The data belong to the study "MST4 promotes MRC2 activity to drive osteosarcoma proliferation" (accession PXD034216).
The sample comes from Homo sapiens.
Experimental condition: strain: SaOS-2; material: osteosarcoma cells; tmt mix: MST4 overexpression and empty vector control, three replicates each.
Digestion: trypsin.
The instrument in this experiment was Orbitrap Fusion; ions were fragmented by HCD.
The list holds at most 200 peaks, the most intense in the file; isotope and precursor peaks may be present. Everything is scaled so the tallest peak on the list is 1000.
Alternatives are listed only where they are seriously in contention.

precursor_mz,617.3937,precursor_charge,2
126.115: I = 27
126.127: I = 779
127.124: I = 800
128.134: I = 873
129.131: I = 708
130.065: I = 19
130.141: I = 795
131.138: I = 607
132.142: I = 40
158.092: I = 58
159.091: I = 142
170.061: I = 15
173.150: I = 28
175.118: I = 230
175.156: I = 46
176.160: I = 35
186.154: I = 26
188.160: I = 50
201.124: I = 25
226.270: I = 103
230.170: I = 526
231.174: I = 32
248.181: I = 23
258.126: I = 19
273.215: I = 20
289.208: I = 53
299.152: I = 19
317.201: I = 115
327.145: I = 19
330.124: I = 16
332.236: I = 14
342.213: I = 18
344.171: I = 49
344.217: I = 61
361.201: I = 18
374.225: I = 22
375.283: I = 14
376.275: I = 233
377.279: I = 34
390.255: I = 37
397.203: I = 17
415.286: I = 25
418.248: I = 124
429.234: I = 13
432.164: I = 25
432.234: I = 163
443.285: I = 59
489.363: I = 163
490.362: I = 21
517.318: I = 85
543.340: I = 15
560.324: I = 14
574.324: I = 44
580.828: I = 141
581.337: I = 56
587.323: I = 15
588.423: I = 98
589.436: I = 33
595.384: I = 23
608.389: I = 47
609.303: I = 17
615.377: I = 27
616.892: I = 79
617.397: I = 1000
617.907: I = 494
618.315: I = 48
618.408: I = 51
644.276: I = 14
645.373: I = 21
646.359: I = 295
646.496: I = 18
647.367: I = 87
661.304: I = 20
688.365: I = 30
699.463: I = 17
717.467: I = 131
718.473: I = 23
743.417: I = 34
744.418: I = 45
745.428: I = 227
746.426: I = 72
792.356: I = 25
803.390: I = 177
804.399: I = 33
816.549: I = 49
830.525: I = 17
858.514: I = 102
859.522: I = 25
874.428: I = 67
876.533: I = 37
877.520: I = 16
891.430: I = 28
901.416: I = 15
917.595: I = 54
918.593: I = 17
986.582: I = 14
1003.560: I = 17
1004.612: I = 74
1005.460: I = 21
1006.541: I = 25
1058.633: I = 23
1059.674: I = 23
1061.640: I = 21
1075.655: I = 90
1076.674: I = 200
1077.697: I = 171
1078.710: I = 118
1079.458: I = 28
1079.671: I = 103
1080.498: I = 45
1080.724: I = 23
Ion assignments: 376.275: y1 +K[+229.1629], 489.363: y2 +I, 588.423: y3 +V, 717.467: y4 +E, 816.549: y5 +V, 917.595: y6 +T, 317.201: b1 +[+229.1629]-S, 418.248: b2 +T, 517.318: b3 +V, 646.359: b4 +E, 745.428: b5 +V, 858.514: b6 +I, 699.463: y4-H2O, 289.208: a1, 390.255: a2, 608.389: precursor-H2O^2, 617.397: precursor^2, 429.234: int TVEV, 230.170: tag ion, 126.115: reporter, 126.127: reporter, 127.124: reporter, 128.134: reporter, 129.131: reporter, 130.141: reporter, 131.138: reporter, 132.142: reporter+i, 231.174: tag ion+i, 377.279: y1+i, 490.362: y2+i, 647.367: b4+i, 718.473: y4+i, 746.426: b5+i, 859.522: b6+i, 918.593: y6+i
Best candidate: [+229.1629]-STVEVIK[+229.1629] (weak, 50%) or [+229.1629]-STVEVLK[+229.1629] (weak, 50%)